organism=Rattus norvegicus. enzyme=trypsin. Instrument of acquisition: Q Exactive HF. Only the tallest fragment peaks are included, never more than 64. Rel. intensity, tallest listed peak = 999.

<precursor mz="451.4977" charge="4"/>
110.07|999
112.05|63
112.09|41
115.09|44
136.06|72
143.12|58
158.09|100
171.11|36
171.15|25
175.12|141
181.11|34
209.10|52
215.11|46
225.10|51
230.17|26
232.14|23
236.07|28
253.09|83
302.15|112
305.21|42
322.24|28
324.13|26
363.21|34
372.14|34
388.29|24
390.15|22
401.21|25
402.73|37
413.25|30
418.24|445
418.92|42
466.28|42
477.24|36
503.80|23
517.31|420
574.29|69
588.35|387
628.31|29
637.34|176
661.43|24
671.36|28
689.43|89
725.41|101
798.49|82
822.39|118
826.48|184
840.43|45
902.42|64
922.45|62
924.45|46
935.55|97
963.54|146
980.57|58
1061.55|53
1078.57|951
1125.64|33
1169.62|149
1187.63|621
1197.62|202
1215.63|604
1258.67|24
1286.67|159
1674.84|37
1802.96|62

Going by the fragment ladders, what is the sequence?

A neutral mass of 1801.962 Da follows from the precursor at m/z 451.4977 with charge 4+.

y-ion series, C-terminus onward, starting at 19.018 (water plus a proton):
y1 175.12: +156.10 = R
y2 232.14: +57.02 = G
y4 418.24: +186.10 = perhaps S + V (order unknown)
y5 517.31: +99.07 = V
y6 588.35: +71.04 = A
y7 725.41: +137.06 = H
y8 840.43: +115.02 = D
Beyond the last y ion, up to the whole peptide (MH+): 962.54 = a gap that this step does not resolve

We read the b series from the N-terminus, starting from a proton (1.007):
b ion 689.43: +688.42 = a gap that this step does not resolve
b ion 826.48: +137.05 = H
b ion 963.54: +137.06 = H
b ion 1078.57: +115.03 = D
b ion 1215.63: +137.06 = H
b ion 1286.67: +71.04 = A

Combined: <688.42>HHDHAV<186.10>GR. These steps give only the mass of each gap.

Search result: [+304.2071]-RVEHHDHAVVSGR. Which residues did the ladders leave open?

[+304.2071]-RVE accounts for the 688.42 gap (calc. 688.419).
VS accounts for the 186.10 gap (calc. 186.100).
Peptide mass: 1801.962 Da (calculated).

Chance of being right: 0.99
Annotated peaks:
y1 175.12
y2 232.14
y4 418.24
y5 517.31
y6 588.35
y7 725.41
y7^2 363.21
y8 840.43
b3 689.43
b4 826.48
b5 963.54
b6 1078.57
b7 1215.63
b8 1286.67
y1-NH3 158.09
y2-NH3 215.11
y3-NH3 302.15
y4-NH3 401.21
b6-NH3 1061.55
b7-H2O 1197.62
a3 661.43
a4 798.49
a5 935.55
a7 1187.63
a8 1258.67
p 1802.96
AV-CO internal 143.12
AV internal 171.11
HA-CO internal 181.11
HA internal 209.10
HD-CO internal 225.10
HD internal 253.09
DHA internal 324.13
HHD internal 390.15
immonium H 110.07
immonium R-NH3 112.09
intact tag 305.21